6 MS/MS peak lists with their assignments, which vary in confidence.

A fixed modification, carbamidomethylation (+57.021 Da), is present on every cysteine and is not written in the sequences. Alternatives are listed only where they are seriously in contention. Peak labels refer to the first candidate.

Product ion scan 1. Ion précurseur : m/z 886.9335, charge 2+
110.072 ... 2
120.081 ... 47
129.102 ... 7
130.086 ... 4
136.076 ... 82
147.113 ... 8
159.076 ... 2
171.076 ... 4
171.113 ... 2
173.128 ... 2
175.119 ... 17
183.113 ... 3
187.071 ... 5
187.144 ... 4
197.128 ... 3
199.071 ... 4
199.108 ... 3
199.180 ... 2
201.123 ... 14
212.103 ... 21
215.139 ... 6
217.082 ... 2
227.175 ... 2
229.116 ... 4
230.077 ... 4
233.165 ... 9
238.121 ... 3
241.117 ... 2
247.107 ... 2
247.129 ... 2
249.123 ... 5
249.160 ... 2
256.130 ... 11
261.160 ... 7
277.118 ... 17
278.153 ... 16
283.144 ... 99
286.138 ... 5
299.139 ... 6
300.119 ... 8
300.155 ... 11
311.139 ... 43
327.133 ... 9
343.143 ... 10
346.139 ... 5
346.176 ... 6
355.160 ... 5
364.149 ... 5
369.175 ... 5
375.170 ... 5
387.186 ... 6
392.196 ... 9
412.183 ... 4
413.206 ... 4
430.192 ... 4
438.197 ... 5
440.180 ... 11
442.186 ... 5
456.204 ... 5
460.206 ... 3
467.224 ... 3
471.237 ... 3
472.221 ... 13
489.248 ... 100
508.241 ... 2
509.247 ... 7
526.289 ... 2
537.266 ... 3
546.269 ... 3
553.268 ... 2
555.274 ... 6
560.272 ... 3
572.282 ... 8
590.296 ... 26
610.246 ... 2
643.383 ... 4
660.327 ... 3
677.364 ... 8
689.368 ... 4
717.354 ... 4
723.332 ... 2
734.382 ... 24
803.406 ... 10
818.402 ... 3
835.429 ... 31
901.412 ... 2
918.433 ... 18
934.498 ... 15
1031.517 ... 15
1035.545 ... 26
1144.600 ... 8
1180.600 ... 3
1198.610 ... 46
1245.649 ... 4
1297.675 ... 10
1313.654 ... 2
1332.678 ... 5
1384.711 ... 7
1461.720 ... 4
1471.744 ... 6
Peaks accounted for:
147.113 y1
278.153 y2
392.196 y3
489.248 y4
590.296 y5
689.368 y6
803.406 y7
918.433 y8
1031.517 y9
1144.600 y10
1245.649 y11
1332.678 y12
1461.720 y13
311.139 b2
440.180 b3
129.102 y1-H2O
130.086 y1-NH3
375.170 y3-NH3
471.237 y4-H2O
472.221 y4-NH3
572.282 y5-H2O
901.412 y8-NH3
610.246 b5-H2O
723.332 b6-H2O
283.144 a2
412.183 a3
171.113 internal-TP-CO
173.128 internal-VT-CO
183.113 internal-VT-H2O
187.144 internal-TL-CO
197.128 internal-TL-H2O
199.071 internal-ES-H2O
199.108 internal-TP
199.180 internal-LI-CO
201.123 internal-VT
212.103 internal-PN
215.139 internal-TL
217.082 internal-ES
227.175 internal-LI
229.116 internal-ID
230.077 internal-DN
249.123 internal-FE-CO
277.118 internal-FE
343.143 internal-PNM
346.139 internal-FES-H2O
364.149 internal-FES
430.192 internal-DNVT
120.081 immonium F
136.076 immonium Y
Likeliest peptide: YFESTLIDNVTPNMK via the M+1 peak
Confidence in the match: firm, 99%
Next best: none found
PTMs: none | Calculated mass: 1770.8498 Da

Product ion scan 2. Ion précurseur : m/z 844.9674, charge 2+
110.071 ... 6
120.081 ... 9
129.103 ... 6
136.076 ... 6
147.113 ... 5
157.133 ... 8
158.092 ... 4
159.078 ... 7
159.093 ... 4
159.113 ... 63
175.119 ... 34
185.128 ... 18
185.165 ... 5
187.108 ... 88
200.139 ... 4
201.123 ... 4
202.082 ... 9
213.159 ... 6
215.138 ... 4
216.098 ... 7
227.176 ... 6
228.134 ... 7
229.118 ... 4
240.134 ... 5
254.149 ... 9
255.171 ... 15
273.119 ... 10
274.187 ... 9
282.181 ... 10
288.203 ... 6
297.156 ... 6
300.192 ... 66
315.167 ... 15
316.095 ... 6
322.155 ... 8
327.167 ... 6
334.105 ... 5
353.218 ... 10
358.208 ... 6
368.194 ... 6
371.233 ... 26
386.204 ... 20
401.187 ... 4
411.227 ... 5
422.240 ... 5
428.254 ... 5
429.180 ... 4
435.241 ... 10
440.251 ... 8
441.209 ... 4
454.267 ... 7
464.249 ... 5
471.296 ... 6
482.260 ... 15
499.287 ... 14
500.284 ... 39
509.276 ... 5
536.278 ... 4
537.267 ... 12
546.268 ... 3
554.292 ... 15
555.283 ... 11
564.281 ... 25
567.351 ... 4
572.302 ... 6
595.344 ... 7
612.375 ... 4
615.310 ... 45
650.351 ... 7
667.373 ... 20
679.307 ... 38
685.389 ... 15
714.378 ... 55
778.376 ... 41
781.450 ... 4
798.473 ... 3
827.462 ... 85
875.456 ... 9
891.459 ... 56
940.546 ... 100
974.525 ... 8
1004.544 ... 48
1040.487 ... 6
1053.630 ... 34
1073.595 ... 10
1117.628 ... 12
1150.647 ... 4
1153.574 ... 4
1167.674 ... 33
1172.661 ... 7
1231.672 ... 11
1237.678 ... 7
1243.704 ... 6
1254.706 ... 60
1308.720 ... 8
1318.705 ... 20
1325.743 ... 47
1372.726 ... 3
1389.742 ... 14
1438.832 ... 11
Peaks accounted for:
175.119 y1
322.155 y2
435.241 y3
564.281 y4
679.307 y5
778.376 y6
891.459 y7
1004.544 y8
1117.628 y9
1231.672 y10
1318.705 y11
1389.742 y12
187.108 b2
300.192 b3
371.233 b4
572.302 b6
685.389 b7
798.473 b8
1254.706 b12
158.092 y1-NH3
500.284 y4-CH4SO
546.268 y4-H2O
615.310 y5-CH4SO
714.378 y6-CH4SO
827.462 y7-CH4SO
940.546 y8-CH4SO
1053.630 y9-CH4SO
1167.674 y10-CH4SO
1325.743 y12-CH4SO
1372.726 y12-NH3
1438.832 y13-CH4SO
282.181 b3-H2O
353.218 b4-H2O
440.251 b5-H2O
554.292 b6-H2O
555.283 b6-NH3
667.373 b7-H2O
781.450 b8-NH3
1237.678 b12-NH3
159.113 a2
157.133 internal-IA-CO
159.078 internal-AS
185.128 internal-IA
185.165 internal-VI-CO
200.139 internal-NL-CO
202.082 internal-SN
213.159 internal-VI
227.176 internal-LL
228.134 internal-NL
273.119 internal-ASN
297.156 internal-SNL-H2O
315.167 internal-SNL
386.204 internal-IASN
428.254 internal-SNLL
Likeliest peptide: SVIASNLLLVDEIM(+15.99)R
Confidence in the match: firm, 99%
Next best: none found
PTMs: oxidation on M14 | Calculated mass: 1687.9179 Da | Error: +1.4 ppm

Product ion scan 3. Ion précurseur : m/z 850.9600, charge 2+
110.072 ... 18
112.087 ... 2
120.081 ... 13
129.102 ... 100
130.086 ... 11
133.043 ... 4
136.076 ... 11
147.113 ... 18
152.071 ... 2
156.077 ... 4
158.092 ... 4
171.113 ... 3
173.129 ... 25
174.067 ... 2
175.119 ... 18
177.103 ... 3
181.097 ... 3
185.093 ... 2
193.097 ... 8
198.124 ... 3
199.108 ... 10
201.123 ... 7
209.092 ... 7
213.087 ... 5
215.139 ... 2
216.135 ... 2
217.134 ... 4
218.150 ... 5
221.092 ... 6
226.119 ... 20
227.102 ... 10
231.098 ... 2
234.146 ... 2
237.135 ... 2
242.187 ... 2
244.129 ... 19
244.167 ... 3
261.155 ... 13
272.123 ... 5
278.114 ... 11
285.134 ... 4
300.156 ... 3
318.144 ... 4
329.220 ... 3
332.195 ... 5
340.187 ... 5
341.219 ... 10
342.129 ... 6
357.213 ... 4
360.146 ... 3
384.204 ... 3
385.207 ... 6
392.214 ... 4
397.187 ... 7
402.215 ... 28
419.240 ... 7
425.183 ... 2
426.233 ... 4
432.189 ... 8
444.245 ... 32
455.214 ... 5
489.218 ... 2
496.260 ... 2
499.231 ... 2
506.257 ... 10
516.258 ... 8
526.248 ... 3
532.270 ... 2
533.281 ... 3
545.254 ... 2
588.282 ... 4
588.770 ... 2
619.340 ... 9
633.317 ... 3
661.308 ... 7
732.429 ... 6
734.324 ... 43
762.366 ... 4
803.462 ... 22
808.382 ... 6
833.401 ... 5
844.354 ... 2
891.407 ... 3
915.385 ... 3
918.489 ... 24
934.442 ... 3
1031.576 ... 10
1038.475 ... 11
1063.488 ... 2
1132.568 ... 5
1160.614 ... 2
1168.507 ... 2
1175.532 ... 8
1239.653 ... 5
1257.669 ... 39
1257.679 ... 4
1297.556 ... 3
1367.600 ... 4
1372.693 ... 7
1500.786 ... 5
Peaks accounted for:
147.113 y1
218.150 y2
392.214 y4
506.257 y5
619.340 y6
732.429 y7
803.462 y8
918.489 y9
1031.576 y10
1160.614 y11
1257.669 y12
1372.693 y13
1500.786 y14
201.123 b2
329.220 b3
444.245 b4
129.102 y1-H2O
130.086 y1-NH3
1239.653 y12-H2O
426.233 b4-H2O
533.281 b10-NH3(2+)
173.129 a2
300.156 internal-LN(+0.98)A
340.187 internal-PEL
341.219 internal-LLN
342.129 internal-DPE
357.213 internal-IKD
455.214 internal-DPEL
526.248 internal-PELN(+0.98)A
Likeliest peptide: SIKDPELN(+0.98)ALLNSSAK
Confidence in the match: firm, 99%
Next best: none found
PTMs: deamidation on N8 | Calculated mass: 1699.8992 Da | Error: +3.7 ppm

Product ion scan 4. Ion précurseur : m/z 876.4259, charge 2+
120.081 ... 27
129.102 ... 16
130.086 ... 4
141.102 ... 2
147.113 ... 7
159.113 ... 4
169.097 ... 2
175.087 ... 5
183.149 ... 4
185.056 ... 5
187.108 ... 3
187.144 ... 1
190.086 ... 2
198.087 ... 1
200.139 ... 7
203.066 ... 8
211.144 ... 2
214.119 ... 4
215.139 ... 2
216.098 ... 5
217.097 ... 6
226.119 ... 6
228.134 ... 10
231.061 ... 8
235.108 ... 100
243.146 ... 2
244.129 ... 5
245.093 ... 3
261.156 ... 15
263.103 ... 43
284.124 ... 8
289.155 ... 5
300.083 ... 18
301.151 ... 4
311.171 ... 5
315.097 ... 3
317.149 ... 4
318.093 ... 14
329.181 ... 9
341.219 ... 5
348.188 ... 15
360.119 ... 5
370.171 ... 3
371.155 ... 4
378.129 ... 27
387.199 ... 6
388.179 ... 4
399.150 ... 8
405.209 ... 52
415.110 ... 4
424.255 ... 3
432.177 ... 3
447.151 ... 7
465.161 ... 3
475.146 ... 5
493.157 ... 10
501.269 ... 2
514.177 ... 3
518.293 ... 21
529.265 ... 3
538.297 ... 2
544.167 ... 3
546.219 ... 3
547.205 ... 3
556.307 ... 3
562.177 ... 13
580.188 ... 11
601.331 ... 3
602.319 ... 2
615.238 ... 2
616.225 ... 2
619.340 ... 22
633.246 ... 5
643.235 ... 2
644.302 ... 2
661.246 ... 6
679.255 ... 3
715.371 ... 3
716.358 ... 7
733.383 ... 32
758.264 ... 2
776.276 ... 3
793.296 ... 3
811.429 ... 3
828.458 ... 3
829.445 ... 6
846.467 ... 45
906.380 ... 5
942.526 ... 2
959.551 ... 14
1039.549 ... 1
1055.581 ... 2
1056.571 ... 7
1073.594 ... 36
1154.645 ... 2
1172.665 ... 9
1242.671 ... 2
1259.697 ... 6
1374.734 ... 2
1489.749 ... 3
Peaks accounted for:
147.113 y1
261.156 y2
348.188 y3
405.209 y4
518.293 y5
619.340 y6
733.383 y7
846.467 y8
959.551 y9
1073.594 y10
1172.665 y11
1259.697 y12
1374.734 y13
1489.749 y14
263.103 b2
378.129 b3
493.157 b4
580.188 b5
679.255 b6
793.296 b7
906.380 b8
129.102 y1-H2O
130.086 y1-NH3
243.146 y2-H2O
244.129 y2-NH3
387.199 y4-H2O
388.179 y4-NH3
501.269 y5-NH3
601.331 y6-H2O
602.319 y6-NH3
715.371 y7-H2O
716.358 y7-NH3
828.458 y8-H2O
829.445 y8-NH3
942.526 y9-NH3
1055.581 y10-H2O
1056.571 y10-NH3
1154.645 y11-H2O
1242.671 y12-NH3
245.093 b2-H2O
360.119 b3-H2O
475.146 b4-H2O
562.177 b5-H2O
661.246 b6-H2O
776.276 b7-NH3
235.108 a2
465.161 a4
159.113 internal-SV-CO
169.097 internal-SV-H2O
185.056 internal-DS-H2O
187.108 internal-SV
187.144 internal-TL-CO
198.087 internal-NT-H2O
200.139 internal-NI-CO
203.066 internal-DS
214.119 internal-VN
215.139 internal-TL
216.098 internal-NT
228.134 internal-NI
231.061 internal-DD
300.083 internal-DDS-H2O
301.151 internal-SVN
311.171 internal-LNT-H2O
318.093 internal-DDS
329.181 internal-LNT
341.219 internal-NIL
120.081 immonium F
Likeliest peptide: N(+0.98)FDDSVNILNTLGSNK
Confidence in the match: firm, 99%
Next best: none found
PTMs: deamidation on N1 | Calculated mass: 1750.8374 Da | Error: -0.1 ppm

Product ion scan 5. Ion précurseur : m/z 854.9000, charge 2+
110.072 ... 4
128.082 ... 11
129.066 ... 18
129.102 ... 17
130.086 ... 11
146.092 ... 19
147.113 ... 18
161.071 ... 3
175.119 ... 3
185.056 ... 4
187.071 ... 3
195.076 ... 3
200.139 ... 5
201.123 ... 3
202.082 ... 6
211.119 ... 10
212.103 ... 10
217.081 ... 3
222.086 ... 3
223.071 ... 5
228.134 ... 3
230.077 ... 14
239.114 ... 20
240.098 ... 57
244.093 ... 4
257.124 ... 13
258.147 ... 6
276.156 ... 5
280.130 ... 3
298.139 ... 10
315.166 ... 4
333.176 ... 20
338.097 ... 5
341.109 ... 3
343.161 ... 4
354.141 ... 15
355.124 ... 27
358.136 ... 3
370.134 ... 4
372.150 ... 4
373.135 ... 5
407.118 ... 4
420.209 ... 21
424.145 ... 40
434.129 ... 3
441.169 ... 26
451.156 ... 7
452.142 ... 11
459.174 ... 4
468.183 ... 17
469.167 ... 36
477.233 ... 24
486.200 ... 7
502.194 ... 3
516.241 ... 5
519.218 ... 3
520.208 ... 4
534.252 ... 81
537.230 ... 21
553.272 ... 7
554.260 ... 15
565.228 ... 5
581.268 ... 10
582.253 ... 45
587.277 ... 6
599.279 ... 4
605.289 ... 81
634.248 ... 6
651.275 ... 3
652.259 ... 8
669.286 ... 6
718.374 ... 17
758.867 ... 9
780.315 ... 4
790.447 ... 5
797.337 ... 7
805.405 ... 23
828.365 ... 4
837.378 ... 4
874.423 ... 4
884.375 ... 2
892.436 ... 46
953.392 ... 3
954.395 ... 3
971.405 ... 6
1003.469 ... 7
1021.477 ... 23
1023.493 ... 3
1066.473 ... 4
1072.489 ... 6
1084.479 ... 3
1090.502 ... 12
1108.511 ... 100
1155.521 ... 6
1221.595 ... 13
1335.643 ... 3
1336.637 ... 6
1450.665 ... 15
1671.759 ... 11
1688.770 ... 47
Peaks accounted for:
147.113 y1
276.156 y2
333.176 y3
420.209 y4
477.233 y5
534.252 y6
605.289 y7
718.374 y8
805.405 y9
892.436 y10
1021.477 y11
1108.511 y12
1221.595 y13
1335.643 y14
1450.665 y15
257.124 b2
372.150 b3
599.279 b5
129.102 y1-H2O
130.086 y1-NH3
258.147 y2-H2O
315.166 y3-H2O
516.241 y6-H2O
587.277 y7-H2O
874.423 y10-H2O
1003.469 y11-H2O
1090.502 y12-H2O
239.114 b2-H2O
240.098 b2-NH3
354.141 b3-H2O
355.124 b3-NH3
468.183 b4-H2O
469.167 b4-NH3
581.268 b5-H2O
582.253 b5-NH3
669.286 b6-NH3
797.337 b7-H2O
884.375 b8-H2O
971.405 b9-H2O
1155.521 b11-H2O
129.066 internal-AG
187.071 internal-GE
200.139 internal-NI-CO
201.123 internal-IS
202.082 internal-GGS
217.081 internal-SE
228.134 internal-NI
230.077 internal-DN
244.093 internal-QD
343.161 internal-DNI
358.136 internal-QDN
1336.637 y14 13C
Likeliest peptide: QQDNISESSIAGGSGEK via the M+2 peak
Confidence in the match: tentative, 60%
Next best: QQDNISESSLAGGSGEK via the M+2 peak (tentative, 40%)

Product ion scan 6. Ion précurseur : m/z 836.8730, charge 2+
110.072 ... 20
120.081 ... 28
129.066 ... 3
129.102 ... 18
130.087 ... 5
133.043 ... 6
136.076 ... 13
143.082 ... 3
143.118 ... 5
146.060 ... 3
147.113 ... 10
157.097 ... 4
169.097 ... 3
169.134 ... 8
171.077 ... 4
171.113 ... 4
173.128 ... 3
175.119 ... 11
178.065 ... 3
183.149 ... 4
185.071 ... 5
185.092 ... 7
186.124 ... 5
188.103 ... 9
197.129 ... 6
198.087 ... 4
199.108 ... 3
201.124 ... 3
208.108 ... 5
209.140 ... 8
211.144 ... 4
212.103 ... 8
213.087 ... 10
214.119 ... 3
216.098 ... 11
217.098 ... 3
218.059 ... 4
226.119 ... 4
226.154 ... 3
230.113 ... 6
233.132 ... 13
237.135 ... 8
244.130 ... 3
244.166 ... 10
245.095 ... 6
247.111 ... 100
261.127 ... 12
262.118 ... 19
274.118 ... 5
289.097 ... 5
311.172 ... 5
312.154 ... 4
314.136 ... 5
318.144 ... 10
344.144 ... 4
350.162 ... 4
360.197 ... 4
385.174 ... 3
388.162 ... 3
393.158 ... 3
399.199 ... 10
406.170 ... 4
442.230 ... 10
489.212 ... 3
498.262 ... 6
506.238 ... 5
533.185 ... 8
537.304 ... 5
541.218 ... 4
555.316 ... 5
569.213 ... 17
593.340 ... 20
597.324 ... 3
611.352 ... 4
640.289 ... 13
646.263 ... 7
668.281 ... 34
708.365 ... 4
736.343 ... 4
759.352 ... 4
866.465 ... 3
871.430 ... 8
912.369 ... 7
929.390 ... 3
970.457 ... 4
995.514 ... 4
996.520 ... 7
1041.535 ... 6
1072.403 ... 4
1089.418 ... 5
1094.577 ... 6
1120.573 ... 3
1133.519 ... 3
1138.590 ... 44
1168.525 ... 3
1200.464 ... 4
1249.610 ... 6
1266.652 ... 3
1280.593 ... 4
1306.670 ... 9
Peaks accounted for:
247.111 y2
360.197 y3
218.059 b2
569.213 b5
668.281 b6
912.369 b8
1072.403 b9
1200.464 b10
541.218 a5
640.289 a6
533.185 internal-PM(+15.99)CQ
759.352 internal-PM(+15.99)CQLL
110.072 immonium H
133.043 immonium C(cam)
Likeliest peptide: GCDVHVPM(+15.99)CQLLPM
Confidence in the match: good, 95%
Next best: none found
PTMs: oxidation on M8 | Calculated mass: 1671.7241 Da | Error: +4.4 ppm

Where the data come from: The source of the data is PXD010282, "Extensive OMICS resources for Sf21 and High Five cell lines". The study's record names Spodoptera frugiperda and Trichoplusia ni. Digestion: trypsin. Peaks come from MaxQuant's processed lists, in which most multiply charged fragments are given as 1+.